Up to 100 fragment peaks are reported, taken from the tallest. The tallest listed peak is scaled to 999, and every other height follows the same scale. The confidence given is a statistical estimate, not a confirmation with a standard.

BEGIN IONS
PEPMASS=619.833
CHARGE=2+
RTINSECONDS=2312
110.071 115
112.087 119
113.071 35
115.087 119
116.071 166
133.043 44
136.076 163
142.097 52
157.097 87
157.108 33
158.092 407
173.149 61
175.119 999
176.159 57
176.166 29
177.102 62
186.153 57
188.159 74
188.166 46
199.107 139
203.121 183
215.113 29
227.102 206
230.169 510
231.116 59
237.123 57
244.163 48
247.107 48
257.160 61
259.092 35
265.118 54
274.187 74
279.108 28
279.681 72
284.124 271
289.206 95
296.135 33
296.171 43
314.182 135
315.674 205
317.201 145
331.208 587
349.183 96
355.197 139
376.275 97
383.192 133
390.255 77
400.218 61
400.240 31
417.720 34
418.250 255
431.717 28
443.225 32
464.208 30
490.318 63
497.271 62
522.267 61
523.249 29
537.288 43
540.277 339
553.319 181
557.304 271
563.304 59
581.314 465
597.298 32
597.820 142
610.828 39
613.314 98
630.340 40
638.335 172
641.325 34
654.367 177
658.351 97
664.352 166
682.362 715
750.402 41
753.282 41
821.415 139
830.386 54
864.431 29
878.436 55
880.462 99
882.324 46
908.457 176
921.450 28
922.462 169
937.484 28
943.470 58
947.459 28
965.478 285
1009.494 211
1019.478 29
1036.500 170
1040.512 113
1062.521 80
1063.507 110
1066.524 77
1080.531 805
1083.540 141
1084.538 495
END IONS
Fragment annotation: y1+ = 175.119, y2+ = 274.187, y3+ = 331.208, y5+ = 557.304, y6+ = 658.351, y7+ = 821.415, y8+ = 922.462, b1+ = 317.201, b2+ = 418.250, b3+ = 581.314, b4+ = 682.362, b6+ = 908.457, b7+ = 965.478, y1-H2O+ = 157.108, y1-NH3+ = 158.092, y2-NH3+ = 257.160, y3-NH3+ = 314.182, y4-NH3+ = 443.225, y5-NH3+ = 540.277, y6-NH3+ = 641.325, b2-H2O+ = 400.240, b3-H2O+ = 563.304, b4-H2O+ = 664.352, b7-H2O+ = 947.459, a1+ = 289.206, a2+ = 390.255, a3+ = 553.319, a4+ = 654.367, a6+ = 880.462, a7+ = 937.484, prec-H2O++ = 610.828, internal GV = 157.097, internal TP = 199.107, internal PE = 227.102, internal TY-CO = 237.123, internal TY-H2O = 247.107, internal TY = 265.118, internal PEG = 284.124, internal PEGV = 383.192, R-NH3 immonium = 112.087, Y immonium = 136.076, cleaved tag = 230.169
Interpretation: [TMT6plex]-STYTPEGVR (99%)
Modified residues: a TMT 6/10/11-plex tag on the N-terminus
Elemental formula: C51[13C]4H88N13[15N]O18
Monoisotopic mass: 1237.6506 Da
Matched intensity: 60%
Protein: GH25158p (Dmel\CG5399, Q9VF46)
Protein positions: 157-165
Organism: Drosophila melanogaster
Observed mass: 1237.651 Da
Residues the ladder does not order: P5-E6

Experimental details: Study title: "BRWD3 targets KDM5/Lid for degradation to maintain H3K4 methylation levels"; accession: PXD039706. The sample comes from Drosophila melanogaster. Experimental condition: material: embryos; time: 18-24 h after egg laying; extract: anti-HA immunoprecipitation; mixed conditions: BRWD3-HA IP and Oregon-R control IP, 3 replicates each. The digestion used trypsin. MS2 spectra: HCD, acquired on Orbitrap Fusion.